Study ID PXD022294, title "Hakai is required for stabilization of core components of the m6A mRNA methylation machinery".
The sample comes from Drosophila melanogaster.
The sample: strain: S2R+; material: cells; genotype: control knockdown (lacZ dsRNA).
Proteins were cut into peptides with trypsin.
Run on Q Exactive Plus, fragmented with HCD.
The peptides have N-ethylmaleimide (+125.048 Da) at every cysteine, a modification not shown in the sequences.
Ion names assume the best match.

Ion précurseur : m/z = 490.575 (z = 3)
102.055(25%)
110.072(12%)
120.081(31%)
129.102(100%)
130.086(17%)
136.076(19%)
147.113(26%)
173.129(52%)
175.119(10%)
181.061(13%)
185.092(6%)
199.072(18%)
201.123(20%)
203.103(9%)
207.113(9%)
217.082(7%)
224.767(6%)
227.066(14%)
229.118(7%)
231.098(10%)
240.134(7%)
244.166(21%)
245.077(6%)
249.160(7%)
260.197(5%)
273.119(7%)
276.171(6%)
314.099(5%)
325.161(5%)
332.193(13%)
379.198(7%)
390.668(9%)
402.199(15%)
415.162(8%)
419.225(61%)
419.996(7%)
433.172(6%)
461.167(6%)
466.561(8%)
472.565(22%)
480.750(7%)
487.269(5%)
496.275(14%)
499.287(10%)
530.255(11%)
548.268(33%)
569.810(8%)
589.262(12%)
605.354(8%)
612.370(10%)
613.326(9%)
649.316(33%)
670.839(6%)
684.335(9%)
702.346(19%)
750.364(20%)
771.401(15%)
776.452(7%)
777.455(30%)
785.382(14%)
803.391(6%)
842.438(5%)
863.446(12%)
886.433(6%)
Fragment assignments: 147.113 is y1+ +K, 332.193 is y3+ +GQ, 419.225 is y4+ +S, 548.268 is y5+ +E, 649.316 is y6+ +T, 325.161 is y6++, 750.364 is y7+ +T, 863.446 is y8+ +L, 496.275 is y9++ +K, 569.810 is y10++ +F, 613.326 is y11++ +S, 670.839 is y12++ +D, 245.077 is b2+ +ED, 129.102 is y1-H2O+, 130.086 is y1-NH3+, 402.199 is y4-NH3+, 530.255 is y5-H2O+, 487.269 is y9-H2O++, 227.066 is b2-H2O+, 314.099 is b3-H2O+, 461.167 is b4-H2O+, 589.262 is b5-H2O+, 702.346 is b6-H2O+, 803.391 is b7-H2O+, 102.055 is a1+, 217.082 is a2+, 185.092 is int. TT-H2O, 203.103 is int. TT, 231.098 is int. TE, 273.119 is int. SGQ, 276.171 is int. FK, 120.081 is F immonium
Possible identities:
  EDSFKLTTESGQK 99%
Intensity explained: 59%; Cleavages seen: 11 of 12; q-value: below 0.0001; Species: Drosophila melanogaster; Measured neutral mass: 1468.703 Da; Stretches of unproven order: G11-Q12